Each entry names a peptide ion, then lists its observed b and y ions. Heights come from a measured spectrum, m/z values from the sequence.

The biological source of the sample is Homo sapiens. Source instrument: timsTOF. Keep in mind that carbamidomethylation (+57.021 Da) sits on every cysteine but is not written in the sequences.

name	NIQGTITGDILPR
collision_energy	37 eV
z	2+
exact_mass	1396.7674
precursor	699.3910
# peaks
(272.172 47.3%) <y2>,
(356.193 52.1%) <b3>,
(385.256 61.2%) <y3>,
(413.214 55.8%) <b4>,
(498.340 69.1%) <y4>,
(613.367 40.6%) <y5>,
(627.346 38.2%) <b6>,
(670.388 63.6%) <y6>,
(771.436 41.2%) <y7>,
(884.520 100.0%) <y8>,
(985.568 14.6%) <y9>,
(1042.589 29.7%) <y10>,
(1170.648 37.6%) <y11>,
(1283.732 22.4%) <y12>
$$$$

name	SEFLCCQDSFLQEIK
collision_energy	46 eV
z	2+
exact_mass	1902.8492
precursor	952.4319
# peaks
(217.082 8.6%) <b2>,
(364.150 100.0%) <b3>,
(389.239 85.7%) <y3>,
(477.234 100.0%) <b4>,
(517.298 20.9%) <y4>,
(630.382 49.5%) <y5>,
(637.265 89.5%) <b5>,
(777.451 59.0%) <y6>,
(864.483 55.2%) <y7>,
(925.354 51.4%) <b7>,
(979.509 26.7%) <y8>,
(1107.568 34.3%) <y9>,
(1267.599 63.8%) <y10>,
(1387.566 45.7%) <b11>,
(1427.629 40.0%) <y11>,
(1540.713 68.6%) <y12>
$$$$

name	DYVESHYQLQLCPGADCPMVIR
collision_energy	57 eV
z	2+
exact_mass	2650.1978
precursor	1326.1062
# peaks
(775.395 72.6%) <y6>,
(894.363 100.0%) <b7>,
(1022.421 85.7%) <b8>,
(1115.534 46.4%) <y10>,
(1275.564 98.8%) <y11>,
(1633.732 100.0%) <b13>
$$$$

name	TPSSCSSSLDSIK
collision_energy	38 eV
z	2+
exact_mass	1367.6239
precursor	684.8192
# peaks
(620.234 79.5%) <b6>,
(662.372 47.7%) <y6>,
(749.404 100.0%) <y7>,
(794.299 62.5%) <b8>,
(836.436 65.9%) <y8>,
(1083.499 45.5%) <y10>,
(1170.531 79.5%) <y11>
$$$$

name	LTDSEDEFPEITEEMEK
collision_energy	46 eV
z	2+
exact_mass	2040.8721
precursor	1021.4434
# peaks
(276.155 56.7%) <y2>,
(536.238 59.5%) <y4>,
(546.241 100.0%) <b5>,
(661.268 36.0%) <b6>,
(665.281 49.6%) <y5>,
(766.329 87.4%) <y6>,
(790.310 52.2%) <b7>,
(937.379 45.0%) <b8>,
(1008.455 40.6%) <y8>,
(1105.508 35.1%) <y9>,
(1163.474 40.6%) <b10>,
(1252.577 54.9%) <y10>,
(1377.606 52.2%) <b12>,
(1381.619 13.5%) <y11>
$$$$

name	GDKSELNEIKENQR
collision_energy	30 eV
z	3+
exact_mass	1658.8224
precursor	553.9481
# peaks
(337.683 46.2%) <y5^2>,
(388.183 25.9%) <b4>,
(394.225 82.2%) <y6^2>,
(417.220 36.0%) <y3>,
(437.201 39.6%) <b8^2>,
(517.225 25.9%) <b5>,
(546.263 48.7%) <y4>,
(572.309 94.4%) <y9^2>,
(630.309 24.9%) <b6>,
(636.831 46.7%) <y10^2>,
(674.358 97.5%) <y5>,
(680.347 100.0%) <y11^2>,
(744.352 22.3%) <b7>,
(744.394 47.7%) <y12^2>,
(787.442 31.0%) <y6>,
(873.395 24.4%) <b8>,
(916.485 30.0%) <y7>,
(986.479 54.3%) <b9>,
(1030.528 29.4%) <y8>,
(1143.612 42.7%) <y9>
$$$$

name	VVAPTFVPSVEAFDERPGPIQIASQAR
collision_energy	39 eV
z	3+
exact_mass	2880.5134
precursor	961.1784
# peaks
(468.282 87.2%) <b5>,
(532.284 33.6%) <y5>,
(615.350 64.8%) <b6>,
(711.894 55.2%) <y13^2>,
(714.419 96.8%) <b7>,
(942.982 67.2%) <y17^2>,
(1084.558 100.0%) <y20^2>,
(1134.093 28.0%) <y21^2>,
(1306.677 80.8%) <y24^2>
$$$$

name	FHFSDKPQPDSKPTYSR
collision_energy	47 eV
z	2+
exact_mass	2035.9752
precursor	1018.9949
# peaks
(425.214 61.5%) <y3>,
(519.235 75.0%) <b4>,
(623.315 100.0%) <y5>,
(634.262 41.7%) <b5>,
(762.357 11.5%) <b6>,
(838.442 68.8%) <y7>,
(859.410 51.0%) <b7>,
(953.469 50.0%) <y8>,
(987.468 54.2%) <b8>,
(1199.548 29.2%) <b10>,
(1286.580 36.5%) <b11>
$$$$

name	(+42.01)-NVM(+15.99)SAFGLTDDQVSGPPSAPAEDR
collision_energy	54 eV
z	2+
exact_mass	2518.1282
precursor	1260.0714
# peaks
(419.188 69.1%) <y3>,
(587.278 51.4%) <y5>,
(658.315 100.0%) <y6>,
(939.453 60.7%) <y9>,
(1083.506 40.2%) <y11>,
(1310.634 37.4%) <y13>,
(1580.690 26.2%) <b15>,
(1641.735 17.8%) <y16>
$$$$

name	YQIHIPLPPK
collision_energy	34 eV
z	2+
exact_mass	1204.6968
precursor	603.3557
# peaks
(244.166 46.7%) <y2>,
(292.129 29.1%) <b2>,
(341.218 100.0%) <y3>,
(405.213 39.6%) <b3>,
(542.272 22.0%) <b4>,
(551.355 63.7%) <y5>,
(655.356 53.3%) <b5>,
(664.439 51.1%) <y6>,
(752.409 26.9%) <b6>,
(801.498 23.6%) <y7>,
(865.493 32.4%) <b7>,
(914.582 25.3%) <y8>,
(1042.641 35.7%) <y9>
$$$$

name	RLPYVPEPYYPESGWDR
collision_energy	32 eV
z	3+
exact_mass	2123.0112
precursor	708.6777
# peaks
(270.192 40.9%) <b2>,
(423.691 63.4%) <y7^2>,
(476.766 55.9%) <b8^2>,
(505.222 54.3%) <y8^2>,
(530.309 45.7%) <b4>,
(533.247 51.1%) <y4>,
(558.298 47.9%) <b9^2>,
(620.279 94.1%) <y5>,
(629.377 26.3%) <b5>,
(635.280 69.3%) <y10^2>,
(748.328 30.6%) <y12^2>,
(749.321 30.6%) <y6>,
(846.374 51.6%) <y7>,
(855.472 100.0%) <b7>,
(927.920 52.7%) <y15^2>,
(952.525 37.6%) <b8>,
(1009.437 42.5%) <y8>,
(1115.588 13.4%) <b9>,
(1172.501 43.0%) <y9>
$$$$

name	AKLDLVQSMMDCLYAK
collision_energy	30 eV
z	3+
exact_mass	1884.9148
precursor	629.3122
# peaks
(327.668 59.4%) <y5^2>,
(384.734 100.0%) <b7^2>,
(450.701 57.0%) <y7^2>,
(516.222 77.3%) <y8^2>,
(541.334 47.7%) <b5>,
(623.767 96.1%) <y10^2>,
(640.403 42.2%) <b6>,
(654.328 34.4%) <y5>,
(729.843 18.8%) <y12^2>,
(753.362 7.0%) <b13^2>,
(768.461 46.1%) <b7>,
(769.355 34.4%) <y6>,
(855.493 18.0%) <b8>,
(900.395 66.4%) <y7>,
(1031.436 25.8%) <y8>,
(1118.468 24.2%) <y9>
$$$$